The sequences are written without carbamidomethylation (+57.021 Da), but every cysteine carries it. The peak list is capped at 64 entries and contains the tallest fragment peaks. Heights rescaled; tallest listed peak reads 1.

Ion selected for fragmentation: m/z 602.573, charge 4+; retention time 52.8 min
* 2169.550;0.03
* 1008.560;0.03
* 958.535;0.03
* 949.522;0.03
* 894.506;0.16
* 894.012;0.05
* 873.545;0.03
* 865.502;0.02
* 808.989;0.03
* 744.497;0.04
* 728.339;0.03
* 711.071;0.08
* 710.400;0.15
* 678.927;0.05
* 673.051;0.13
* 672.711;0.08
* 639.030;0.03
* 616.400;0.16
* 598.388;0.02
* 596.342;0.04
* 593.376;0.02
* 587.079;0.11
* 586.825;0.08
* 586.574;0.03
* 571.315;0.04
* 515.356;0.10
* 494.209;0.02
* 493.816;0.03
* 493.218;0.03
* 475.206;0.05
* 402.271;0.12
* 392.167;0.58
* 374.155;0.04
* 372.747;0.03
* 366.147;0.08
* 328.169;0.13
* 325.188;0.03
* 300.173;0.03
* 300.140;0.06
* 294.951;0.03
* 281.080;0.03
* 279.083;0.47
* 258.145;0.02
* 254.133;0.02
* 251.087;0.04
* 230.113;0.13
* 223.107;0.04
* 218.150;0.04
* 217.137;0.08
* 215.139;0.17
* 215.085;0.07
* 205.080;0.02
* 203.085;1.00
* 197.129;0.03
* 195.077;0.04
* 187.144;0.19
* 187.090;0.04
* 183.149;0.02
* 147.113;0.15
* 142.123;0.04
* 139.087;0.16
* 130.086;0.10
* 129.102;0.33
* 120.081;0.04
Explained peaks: 147.113 -> y1+ | 218.150 -> y2+ | 402.271 -> y4+ | 515.356 -> y5+ | 616.400 -> y6+ | 744.497 -> y7+ | 873.545 -> y8+ | 493.816 -> y9++ | 678.927 -> y12++ | 865.502 -> y15++ | 894.012 -> y16++ | 596.342 -> y16+++ | 639.030 -> y17+++ | 1008.560 -> y18++ | 672.711 -> y18+++ | 710.400 -> y19+++ | 279.083 -> b2+ | 392.167 -> b3+ | 493.218 -> b4+ | 129.102 -> y1-H2O+ | 130.086 -> y1-NH3+ | 598.388 -> y6-H2O+ | 949.522 -> y17-NH3++ | 215.085 -> b2-CH4SO+ | 328.169 -> b3-CH4SO+ | 374.155 -> b3-H2O+ | 475.206 -> b4-H2O+ | 728.339 -> b7-CH4SO+ | 251.087 -> a2+ | 586.574 -> prec-CH4SO++++ | 187.144 -> int(IT-CO) | 197.129 -> int(IT-H2O) | 215.139 -> int(IT) | 230.113 -> int(TQ) | 258.145 -> int(KE) | 586.825 -> prec-CH4SO++++ iso1 | 587.079 -> prec-CH4SO++++ iso2 | 673.051 -> y18+++ iso1
ID: M(ox)MITQGNMQLKELEKTLALAK (tentative) or MM(ox)ITQGNMQLKELEKTLALAK (tentative)
Same sequence; the site is what is uncertain.
Protein: LYR motif-containing protein 2 (LYRM2, Q9NU23)
Species: Homo sapiens
Measured neutral mass: 2406.263 Da

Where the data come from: Species sampled: Homo sapiens. Proteins were digested with trypsin. The data were collected using HCD fragmentation.